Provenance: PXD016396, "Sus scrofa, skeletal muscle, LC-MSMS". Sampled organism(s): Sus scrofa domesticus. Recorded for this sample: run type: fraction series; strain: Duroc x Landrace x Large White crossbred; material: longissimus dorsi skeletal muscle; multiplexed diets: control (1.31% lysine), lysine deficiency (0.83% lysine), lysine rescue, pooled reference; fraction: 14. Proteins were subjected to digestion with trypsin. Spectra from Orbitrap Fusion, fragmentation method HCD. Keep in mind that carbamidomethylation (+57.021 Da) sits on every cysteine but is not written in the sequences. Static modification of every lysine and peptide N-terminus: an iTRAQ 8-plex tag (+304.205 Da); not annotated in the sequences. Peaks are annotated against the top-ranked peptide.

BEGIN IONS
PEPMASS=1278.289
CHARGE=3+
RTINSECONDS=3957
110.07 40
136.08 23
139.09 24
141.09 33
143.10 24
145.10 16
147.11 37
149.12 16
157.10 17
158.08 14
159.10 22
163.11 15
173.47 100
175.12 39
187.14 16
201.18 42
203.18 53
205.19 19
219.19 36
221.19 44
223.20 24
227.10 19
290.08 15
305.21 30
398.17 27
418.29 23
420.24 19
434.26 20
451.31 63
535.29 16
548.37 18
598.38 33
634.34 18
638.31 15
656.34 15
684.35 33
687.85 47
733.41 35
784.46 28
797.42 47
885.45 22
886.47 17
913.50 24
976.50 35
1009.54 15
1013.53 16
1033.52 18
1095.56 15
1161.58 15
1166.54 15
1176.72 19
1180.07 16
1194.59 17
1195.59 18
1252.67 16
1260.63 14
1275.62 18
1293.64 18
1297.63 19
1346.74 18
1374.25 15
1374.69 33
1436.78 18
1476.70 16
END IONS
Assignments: 451.31 y1+, 598.38 y2+, 784.46 y3+, 913.50 y4+, 1252.67 y7+, 1436.78 y9+, 634.34 b3+, 733.41 b4+, 976.50 b6+, 1033.52 b7+, 1161.58 b8+, 1275.62 b9+, 1374.69 b10+
Peptide matches:
1. SQNVNEGQNVLFSCEISGEPSPEIEWFK | 0.90
Modifications: only the fixed ones | Formula: C155[13C]14H258N42[15N]2O55S | Share of listed intensity explained: 22% | Bonds covered: 13 of 27 | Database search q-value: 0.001 | Observed mass: 3831.845 Da | Residues the ladder does not order: S1-N3, N5-E6, L11-E19, P20-S21, P22-I24